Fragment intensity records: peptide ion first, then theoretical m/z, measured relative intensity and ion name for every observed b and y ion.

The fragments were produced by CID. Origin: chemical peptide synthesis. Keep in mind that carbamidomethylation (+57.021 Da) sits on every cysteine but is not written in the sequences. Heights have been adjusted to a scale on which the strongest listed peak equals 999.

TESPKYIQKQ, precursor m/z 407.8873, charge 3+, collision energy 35
{147.0764, 10} (y1+)
{231.0975, 140} (b2+)
{318.1296, 20} (b3+)
{340.1923, 20} (y5++)
{353.6740, 20} (b6++)
{452.7662, 90} (y7++)
{496.2822, 999} (y8++)
{516.3140, 20} (y4+)
{538.2928, 20} (b9++)
{543.2773, 20} (b5+)
{560.8035, 70} (y9++)

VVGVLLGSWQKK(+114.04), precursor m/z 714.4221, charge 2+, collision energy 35
{256.1656, 70} (b3+)
{261.1557, 120} (y1+)
{355.2340, 100} (b4+)
{389.2507, 160} (y2+)
{424.2247, 50} (y6++)
{468.3181, 200} (b5+)
{480.7667, 40} (y7++)
{517.3093, 70} (y3+)
{537.3087, 60} (y8++)
{581.4021, 240} (b6+)
{584.3478, 40} (b11++)
{586.8430, 80} (y9++)
{615.3537, 280} (y10++)
{638.4236, 90} (b7+)
{664.8879, 70} (y11++)
{703.3886, 190} (y4+)
{725.4556, 30} (b8+)
{790.4206, 210} (y5+)
{847.4421, 999} (y6+)
{911.5349, 70} (b9+)
{960.5261, 420} (y7+)
{1039.5935, 100} (b10+)
{1073.6102, 330} (y8+)
{1167.6885, 100} (b11+)
{1172.6786, 20} (y9+)
{1229.7001, 50} (y10+)

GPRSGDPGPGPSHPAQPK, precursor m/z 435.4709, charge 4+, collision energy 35
{155.0815, 10} (b2+)
{244.1656, 10} (y2+)
{270.6606, 80} (y5++)
{285.6352, 120} (b6++)
{334.1616, 80} (b7++)
{339.1901, 999} (y6++)
{358.1893, 30} (y11+++)
{362.6723, 789} (b8++)
{390.5403, 949} (y12+++)
{400.5233, 20} (b13+++)
{411.1987, 20} (b9++)
{428.8826, 20} (y13+++)
{459.7432, 70} (y9++)
{499.2394, 20} (b16+++)
{508.2696, 899} (y10++)
{536.7803, 140} (y11++)
{540.3140, 50} (y5+)
{570.2631, 270} (b6+)
{585.3067, 190} (y12++)
{600.2812, 10} (b13++)
{724.3373, 190} (b8+)